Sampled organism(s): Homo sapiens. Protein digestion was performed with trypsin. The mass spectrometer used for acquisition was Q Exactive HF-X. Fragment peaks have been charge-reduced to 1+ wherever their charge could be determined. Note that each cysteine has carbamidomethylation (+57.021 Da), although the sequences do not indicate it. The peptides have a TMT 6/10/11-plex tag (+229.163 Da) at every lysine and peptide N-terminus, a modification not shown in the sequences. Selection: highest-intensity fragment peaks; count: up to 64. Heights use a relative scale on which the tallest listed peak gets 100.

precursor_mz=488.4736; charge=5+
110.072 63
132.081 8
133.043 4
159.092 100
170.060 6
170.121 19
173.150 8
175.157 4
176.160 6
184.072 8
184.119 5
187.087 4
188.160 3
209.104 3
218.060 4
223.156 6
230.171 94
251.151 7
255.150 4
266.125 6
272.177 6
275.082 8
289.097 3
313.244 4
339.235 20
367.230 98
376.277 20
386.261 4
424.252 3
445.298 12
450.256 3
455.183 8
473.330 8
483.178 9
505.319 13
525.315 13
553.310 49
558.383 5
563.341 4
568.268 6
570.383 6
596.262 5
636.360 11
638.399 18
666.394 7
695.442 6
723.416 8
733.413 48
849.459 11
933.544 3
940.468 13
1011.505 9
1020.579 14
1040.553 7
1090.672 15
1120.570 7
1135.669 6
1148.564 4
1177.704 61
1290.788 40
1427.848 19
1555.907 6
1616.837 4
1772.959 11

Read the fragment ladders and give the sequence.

At charge 5+, a precursor m/z of 488.4736 gives a neutral mass of 2437.332 Da.

Beginning at water plus a proton (19.018), read the y ions from the C-terminus:
y1 376.277: +357.259 = K(+229.16)
y2 505.319: +129.042 = E
y3 636.360: +131.041 = M
y4 733.413: +97.053 = P
y5 1090.672: +357.259 = K(+229.16)
y6 1177.704: +87.032 = S
y7 1290.788: +113.084 = L/I
y8 1427.848: +137.060 = H
y? 1555.907: +128.059 = tentatively Q, or A + G, order unknown
y? 1772.959: +217.052 = tentatively C(+57.02) + G, order unknown
Between the last y ion and the whole peptide (MH+): 665.38 = a stretch that the mass alone does not identify

The b ladder begins at 1.007 (a proton) and is read from the N-terminus:
b1 367.230: +366.223 = H with the terminal +229.16
b2 553.310: +186.080 = W
b3 666.394: +113.084 = L/I
b4 723.416: +57.022 = G
b6 940.468: +217.052 = tentatively C(+57.02) + G, order unknown
b7 1011.505: +71.037 = A
b8 1148.564: +137.059 = H

b 723.416 plus y 1555.907 differs from the neutral mass plus two protons by 160.02 = C(+57.02)
b 940.468 plus y 1555.907 differs from the neutral mass plus two protons by 57.03 = G

The peptide in the match is HWIGCGAHLSKPMEK, at 2437.333 Da by calculation. The masses do not tell L from I, so that choice is not read from the ladders.

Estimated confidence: confident, 99%
Matched peaks: 110.07 imm(H), 133.04 imm(C(cam)), 159.09 imm(W), 184.12 b1^2, 209.10 internal AH, 218.06 internal GC, 223.16 internal HL-CO, 230.17 tag ion, 251.15 internal HL, 266.13 internal GAH, 275.08 internal GCG, 289.10 internal CGA, 339.24 a1, 367.23 b1, 376.28 y1, 445.30 internal SK, 505.32 y2, 525.32 a2, 553.31 b2, 558.38 internal LSK, 636.36 y3, 638.40 a3, 666.39 b3, 695.44 internal HLSK, 723.42 b4, 733.41 y4, 849.46 y11-H2O^2, 940.47 b6, 1011.51 b7, 1090.67 y5, 1120.57 a8, 1148.56 b8, 1177.70 y6, 1290.79 y7, 1427.85 y8, 1555.91 y10, 1772.96 y12